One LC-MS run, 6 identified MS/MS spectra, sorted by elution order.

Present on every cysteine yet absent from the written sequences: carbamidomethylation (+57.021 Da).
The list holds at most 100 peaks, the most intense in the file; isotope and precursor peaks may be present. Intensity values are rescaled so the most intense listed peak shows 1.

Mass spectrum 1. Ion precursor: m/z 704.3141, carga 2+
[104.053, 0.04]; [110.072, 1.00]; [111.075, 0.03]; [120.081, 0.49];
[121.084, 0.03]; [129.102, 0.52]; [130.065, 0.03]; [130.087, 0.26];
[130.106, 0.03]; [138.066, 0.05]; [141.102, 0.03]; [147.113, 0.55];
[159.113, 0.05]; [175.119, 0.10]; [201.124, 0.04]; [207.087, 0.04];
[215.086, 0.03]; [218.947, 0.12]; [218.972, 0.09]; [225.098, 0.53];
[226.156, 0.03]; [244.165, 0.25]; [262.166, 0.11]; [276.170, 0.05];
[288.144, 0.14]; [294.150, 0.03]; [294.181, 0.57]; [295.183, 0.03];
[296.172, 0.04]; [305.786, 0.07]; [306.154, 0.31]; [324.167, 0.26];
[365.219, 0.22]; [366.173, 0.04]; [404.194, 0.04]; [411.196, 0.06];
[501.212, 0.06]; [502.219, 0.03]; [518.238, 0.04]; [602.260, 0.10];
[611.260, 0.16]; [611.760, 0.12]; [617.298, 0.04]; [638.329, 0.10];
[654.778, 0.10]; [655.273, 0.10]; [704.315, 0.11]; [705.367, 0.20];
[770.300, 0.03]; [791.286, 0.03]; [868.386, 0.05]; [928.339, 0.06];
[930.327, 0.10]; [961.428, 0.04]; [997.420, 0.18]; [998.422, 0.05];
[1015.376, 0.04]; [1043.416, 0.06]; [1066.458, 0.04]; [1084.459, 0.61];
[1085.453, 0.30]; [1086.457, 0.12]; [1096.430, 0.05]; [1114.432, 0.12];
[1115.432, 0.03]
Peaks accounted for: 110.072: imm(H) | 111.075: imm(H) M+1 | 120.081: imm(F) | 121.084: imm(F) M+1 | 129.102: y1-H2O | 130.087: y1-NH3 | 130.106: y1-H2O M+1 | 147.113: y1 | 159.113: a2 | 207.087: int(SH-H2O) | 225.098: int(SH) | 276.170: y2-H2O | 294.181: y2 | 295.183: y2 M+1 | 296.172: a3 | 306.154: b3-H2O | 324.167: b3 | 365.219: y3 | 411.196: b4 | 602.260: y10-H2O²⁺ | 611.260: y10²⁺ | 611.760: y10²⁺ M+1 | 638.329: y5 | 654.778: y11²⁺ | 655.273: b6 | 704.315: precursor²⁺ | 770.300: b7 | 868.386: y7 | 930.327: b8 | 997.420: y8 | 998.422: y8 M+1 | 1043.416: b9 | 1066.458: y9-H2O | 1084.459: y9 | 1085.453: y9 M+1 | 1086.457: a10 | 1096.430: b10-H2O | 1114.432: b10 | 1115.432: b10 M+1
Shortlist: {"VSHSEDDCLAFK": "99%"}
Precursor error: +0.0 ppm | Matched intensity: 81% | Bonds covered: 11 of 11 | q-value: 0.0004 | Protein: Complement C3 (C3, P01024) | Measured neutral mass: 1406.614 Da

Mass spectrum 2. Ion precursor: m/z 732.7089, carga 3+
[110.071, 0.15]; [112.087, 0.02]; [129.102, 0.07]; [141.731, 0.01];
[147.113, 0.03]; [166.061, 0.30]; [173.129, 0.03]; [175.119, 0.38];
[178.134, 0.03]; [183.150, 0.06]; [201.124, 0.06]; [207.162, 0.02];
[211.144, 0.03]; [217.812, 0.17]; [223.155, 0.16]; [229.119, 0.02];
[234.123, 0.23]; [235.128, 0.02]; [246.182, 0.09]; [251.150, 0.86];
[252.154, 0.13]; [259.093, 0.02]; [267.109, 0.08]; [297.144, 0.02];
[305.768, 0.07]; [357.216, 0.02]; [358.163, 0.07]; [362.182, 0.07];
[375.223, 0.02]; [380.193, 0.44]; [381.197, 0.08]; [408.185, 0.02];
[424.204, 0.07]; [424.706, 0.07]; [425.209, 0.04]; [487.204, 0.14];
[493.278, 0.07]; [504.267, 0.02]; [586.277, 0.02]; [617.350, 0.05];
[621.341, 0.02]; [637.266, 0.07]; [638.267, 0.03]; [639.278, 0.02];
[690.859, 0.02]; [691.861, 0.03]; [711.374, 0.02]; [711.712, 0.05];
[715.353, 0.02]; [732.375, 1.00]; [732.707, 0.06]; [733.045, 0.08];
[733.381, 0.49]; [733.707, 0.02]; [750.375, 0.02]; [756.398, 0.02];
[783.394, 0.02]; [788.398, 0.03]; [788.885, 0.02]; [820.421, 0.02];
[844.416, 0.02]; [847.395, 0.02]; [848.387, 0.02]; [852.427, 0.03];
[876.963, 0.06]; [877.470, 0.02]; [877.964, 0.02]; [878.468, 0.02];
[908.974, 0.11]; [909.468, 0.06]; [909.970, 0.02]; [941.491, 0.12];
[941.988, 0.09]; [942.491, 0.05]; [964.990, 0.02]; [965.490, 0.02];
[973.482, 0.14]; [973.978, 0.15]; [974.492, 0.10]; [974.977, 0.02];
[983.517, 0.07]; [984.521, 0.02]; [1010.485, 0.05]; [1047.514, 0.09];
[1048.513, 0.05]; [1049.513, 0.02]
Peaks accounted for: 110.071: imm(H) | 112.087: imm(R-NH3) | 173.129: int(LS-CO) | 175.119: y1 | 183.150: int(PL-CO) | 201.124: int(LS) | 211.144: int(PL) | 223.155: a2 | 251.150: b2 | 252.154: b2 M+1 | 259.093: int(EE) | 267.109: int(HE) | 297.144: y4²⁺ | 362.182: b3-H2O | 380.193: b3 | 381.197: b3 M+1 | 493.278: b4 | 621.341: b5 | 711.374: precursor-CH4SO³⁺ | 711.712: precursor-CH4SO³⁺ M+1 | 715.353: y12-NH3²⁺ | 732.707: precursor³⁺ | 733.045: precursor³⁺ M+1 | 750.375: b6 | 756.398: y13-CH4SO²⁺ | 788.398: y13²⁺ | 820.421: y14-CH4SO²⁺ | 852.427: y14²⁺ | 876.963: y15-CH4SO²⁺ | 877.470: y15-CH4SO²⁺ M+1 | 877.964: y15-CH4SO²⁺ M+2 | 878.468: y15-CH4SO²⁺ M+3 | 908.974: y15²⁺ | 909.468: y15²⁺ M+1 | 909.970: y15²⁺ M+2 | 941.491: y16-CH4SO²⁺ | 941.988: y16-CH4SO²⁺ M+1 | 942.491: y16-CH4SO²⁺ M+2 | 964.990: y16-NH3²⁺ | 965.490: y16-NH3²⁺ M+1 | 973.482: y16²⁺ | 973.978: y16²⁺ M+1
Shortlist: {"LHELQEKLSPLGEEM(ox)RDR": "90%"}
Precursor error: +2.0 ppm | Matched intensity: 51% | Bonds covered: 7 of 17 | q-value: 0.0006 | Protein: Apolipoprotein A-I (APOA1, P02647) | Measured neutral mass: 2195.105 Da

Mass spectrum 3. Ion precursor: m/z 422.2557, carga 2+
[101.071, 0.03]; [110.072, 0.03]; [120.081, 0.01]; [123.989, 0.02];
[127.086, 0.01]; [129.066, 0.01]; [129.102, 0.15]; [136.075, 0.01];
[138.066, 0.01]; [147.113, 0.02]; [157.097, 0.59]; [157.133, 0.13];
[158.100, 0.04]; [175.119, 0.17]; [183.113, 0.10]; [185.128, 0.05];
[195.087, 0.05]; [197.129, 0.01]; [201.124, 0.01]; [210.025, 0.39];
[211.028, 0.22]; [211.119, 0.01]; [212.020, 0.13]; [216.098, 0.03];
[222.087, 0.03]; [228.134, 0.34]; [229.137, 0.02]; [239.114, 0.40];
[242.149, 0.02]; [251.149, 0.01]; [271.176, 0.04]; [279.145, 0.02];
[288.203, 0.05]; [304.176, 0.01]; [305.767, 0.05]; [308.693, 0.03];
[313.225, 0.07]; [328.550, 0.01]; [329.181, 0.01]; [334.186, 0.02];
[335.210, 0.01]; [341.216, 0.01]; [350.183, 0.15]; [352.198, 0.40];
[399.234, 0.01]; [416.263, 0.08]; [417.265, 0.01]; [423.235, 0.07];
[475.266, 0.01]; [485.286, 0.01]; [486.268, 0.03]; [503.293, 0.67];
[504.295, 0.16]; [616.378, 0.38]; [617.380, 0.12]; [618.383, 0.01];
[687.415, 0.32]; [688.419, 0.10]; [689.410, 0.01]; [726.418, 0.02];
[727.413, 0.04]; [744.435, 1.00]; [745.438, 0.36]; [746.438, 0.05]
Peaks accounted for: 101.071: imm(Q) | 129.066: int(GA) | 129.102: a2 | 157.097: b2 | 157.133: int(AL-CO) | 158.100: b2 M+1 | 175.119: y1 | 183.113: int(LS-H2O) | 185.128: int(AL) | 201.124: int(LS) | 216.098: int(SQ) | 228.134: b3 | 229.137: b3 M+1 | 242.149: int(QL) | 271.176: y2-NH3 | 288.203: y2 | 308.693: y5²⁺ | 313.225: a4 | 329.181: int(LSQ) | 341.216: b4 | 399.234: y3-NH3 | 416.263: y3 | 417.265: y3 M+1 | 485.286: y4-H2O | 486.268: y4-NH3 | 503.293: y4 | 504.295: y4 M+1 | 616.378: y5 | 617.380: y5 M+1 | 618.383: y5 M+2 | 687.415: y6 | 688.419: y6 M+1 | 727.413: y7-NH3 | 744.435: y7 | 745.438: y7 M+1 | 746.438: y7 M+2
Shortlist: {"VGALSQLR": "99%"}
Precursor error: -0.7 ppm | Matched intensity: 71% | Bonds covered: 7 of 7 | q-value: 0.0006 | Protein: Protein MENT (MENT, Q9BUN1) | Measured neutral mass: 842.497 Da

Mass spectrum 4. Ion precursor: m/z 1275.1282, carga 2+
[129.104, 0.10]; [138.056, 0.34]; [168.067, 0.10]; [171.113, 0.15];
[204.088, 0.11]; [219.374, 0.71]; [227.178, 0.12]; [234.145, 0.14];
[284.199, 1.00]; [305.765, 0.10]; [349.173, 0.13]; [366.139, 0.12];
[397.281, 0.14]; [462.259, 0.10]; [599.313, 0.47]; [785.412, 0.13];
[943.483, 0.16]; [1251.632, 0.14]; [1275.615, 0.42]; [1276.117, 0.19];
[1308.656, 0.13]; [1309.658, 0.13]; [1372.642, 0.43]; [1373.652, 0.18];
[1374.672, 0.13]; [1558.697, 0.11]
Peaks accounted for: 129.104: y1-H2O | 171.113: b2 | 227.178: int(LL) | 234.145: y2 | 284.199: b3 | 349.173: y3 | 397.281: b4 | 462.259: y4 | 599.313: y5 | 785.412: y7 | 943.483: y9 | 1251.632: y12-CH4SO | 1308.656: y13-CH4SO | 1309.658: y13-CH4SO M+1 | 1372.642: y13 | 1373.652: y13 M+1
Shortlist: {"GLLIFDASSSWGPQM(ox)SASVHLDSK": "90%"}
Precursor error: +5.9 ppm | Matched intensity: 61% | Bonds covered: 10 of 23 | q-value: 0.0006 | Protein: Apolipoprotein B-100 (APOB, P04114) | Measured neutral mass: 2548.242 Da

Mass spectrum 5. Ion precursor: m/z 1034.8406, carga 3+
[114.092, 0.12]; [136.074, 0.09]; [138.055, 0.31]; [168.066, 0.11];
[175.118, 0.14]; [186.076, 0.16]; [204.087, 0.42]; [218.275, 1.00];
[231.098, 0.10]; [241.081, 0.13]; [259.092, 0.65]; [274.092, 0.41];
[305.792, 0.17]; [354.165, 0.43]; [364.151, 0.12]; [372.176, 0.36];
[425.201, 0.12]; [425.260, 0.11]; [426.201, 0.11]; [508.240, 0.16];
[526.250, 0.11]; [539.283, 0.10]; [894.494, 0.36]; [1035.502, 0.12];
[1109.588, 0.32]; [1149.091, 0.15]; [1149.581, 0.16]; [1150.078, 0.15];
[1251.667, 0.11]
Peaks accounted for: 175.118: y1 | 231.098: a2 | 241.081: b2-H2O | 259.092: b2 | 354.165: b3-H2O | 364.151: int(TFD) | 372.176: b3 | 425.201: b4-H2O | 425.260: y3 | 426.201: int(PVDN) | 526.250: b5-H2O | 539.283: int(PVDNI) | 894.494: y7 | 1109.588: y10 | 1149.091: y21²⁺ | 1251.667: y12
Shortlist: {"EELATFDPVDNIVFNM(ox)AAGSAPMQLHLR": "90%"}
Precursor error: +1.6 ppm | Matched intensity: 50% | Bonds covered: 8 of 27 | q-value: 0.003 | Protein: Apolipoprotein M (APOM, O95445) | Measured neutral mass: 3101.500 Da

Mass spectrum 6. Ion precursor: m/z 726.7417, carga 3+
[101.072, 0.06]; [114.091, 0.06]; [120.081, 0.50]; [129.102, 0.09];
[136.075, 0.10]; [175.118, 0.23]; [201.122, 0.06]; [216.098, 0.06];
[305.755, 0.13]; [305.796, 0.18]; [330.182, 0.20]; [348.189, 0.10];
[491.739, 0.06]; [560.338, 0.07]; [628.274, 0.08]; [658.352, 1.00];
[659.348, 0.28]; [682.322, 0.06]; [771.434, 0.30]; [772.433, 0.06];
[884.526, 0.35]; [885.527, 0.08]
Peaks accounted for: 101.072: imm(Q) | 120.081: imm(F) | 175.118: y1 | 201.122: b2 | 216.098: y4-NH3²⁺ | 330.182: b3-H2O | 348.189: b3 | 560.338: b5 | 658.352: y6 | 771.434: y7 | 772.433: y7 M+1 | 884.526: y8 | 885.527: y8 M+1
Shortlist: {"LSFIVFSSQATIILPLTGDR": "90%"}
Precursor error: -2.9 ppm | Matched intensity: 75% | Bonds covered: 7 of 19 | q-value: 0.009 | Protein: Anthrax toxin receptor 2 (ANTXR2, P58335) | Measured neutral mass: 2177.203 Da

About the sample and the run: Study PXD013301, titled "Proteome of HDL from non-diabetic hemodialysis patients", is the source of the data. Sample species: Homo sapiens. HDL isolated from EDTA plasma by stepwise KBr density-gradient ultracentrifugation; reduced, alkylated, trypsin-digested, C18 desalted; nano-RSLC C18 coupled to Q Exactive HF, Top 20 HCD data-dependent acquisition, label-free quantification. Conditions of this sample: material: HDL from plasma; clinical group: hemodialysis, non-diabetic. For digestion, trypsin was used.